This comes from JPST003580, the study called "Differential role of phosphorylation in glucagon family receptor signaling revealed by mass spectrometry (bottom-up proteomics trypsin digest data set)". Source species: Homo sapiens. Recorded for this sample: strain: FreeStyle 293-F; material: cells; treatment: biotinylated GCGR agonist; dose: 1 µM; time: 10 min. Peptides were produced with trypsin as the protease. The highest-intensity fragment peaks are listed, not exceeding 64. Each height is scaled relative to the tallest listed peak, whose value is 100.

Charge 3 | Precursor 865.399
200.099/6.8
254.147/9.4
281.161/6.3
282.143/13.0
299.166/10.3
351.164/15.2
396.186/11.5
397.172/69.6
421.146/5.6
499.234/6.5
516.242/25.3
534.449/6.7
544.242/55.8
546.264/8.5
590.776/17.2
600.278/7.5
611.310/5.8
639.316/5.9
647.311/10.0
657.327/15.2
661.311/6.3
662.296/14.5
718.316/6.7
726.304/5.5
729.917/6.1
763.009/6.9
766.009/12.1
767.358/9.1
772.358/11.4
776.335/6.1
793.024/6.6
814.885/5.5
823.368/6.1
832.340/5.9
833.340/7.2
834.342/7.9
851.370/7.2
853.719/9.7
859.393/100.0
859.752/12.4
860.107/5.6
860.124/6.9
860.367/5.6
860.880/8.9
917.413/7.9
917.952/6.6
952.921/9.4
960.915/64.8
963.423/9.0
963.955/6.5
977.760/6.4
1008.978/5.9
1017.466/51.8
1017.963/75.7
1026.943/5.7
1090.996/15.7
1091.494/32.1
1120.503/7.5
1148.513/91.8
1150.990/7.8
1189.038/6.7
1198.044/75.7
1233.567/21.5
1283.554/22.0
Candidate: QAVDFLSNEGHIYSTVDD[Carbamidomethyl]DHFK
Estimated confidence: tentative, 50%
Runners-up: QAVDFLSNEGHIYSTVDDDH[Carbamidomethyl]FK - doubtful, 30%; QAVDFLSNEGHIYSTVDDD[Carbamidomethyl]HFK - doubtful, 5%
Positional isomers that this scan does not fully resolve.
Protein's organism: Homo sapiens
Observed mass: 2593.175 Da
Ions assigned (top candidate): {"y4": 546.264, "y5 +D[Carbamidomethyl]": 718.316, "y6 +D": 833.340, "y9 +STV": 1120.503, "y10 +Y": 1283.554, "y12(2+) +HI": 767.358, "y15(2+) +NEG": 917.413, "y16(2+) +S": 960.915, "y17(2+) +L": 1017.466, "y18(2+) +F": 1090.996, "y19(2+) +D": 1148.513, "y19(3+)": 766.009, "y20(2+) +V": 1198.044, "y21(2+) +A": 1233.567, "b3 +QAV": 299.166, "b20(2+)": 1150.990, "y14-H2O(2+)": 851.370, "y20-H2O(2+)": 1189.038, "b3-H2O": 281.161, "b3-NH3": 282.143, "b4-H2O": 396.186, "b4-NH3": 397.172, "b5-NH3": 544.242, "b6-NH3": 657.327, "b11-H2O(2+)": 590.776, "b12-H2O(2+)": 647.311, "b14-H2O(2+)": 772.358, "b15-NH3(2+)": 823.368, "p-H2O(3+)": 859.393, "y17(2+) 13C": 1017.963, "y18(2+) 13C": 1091.494}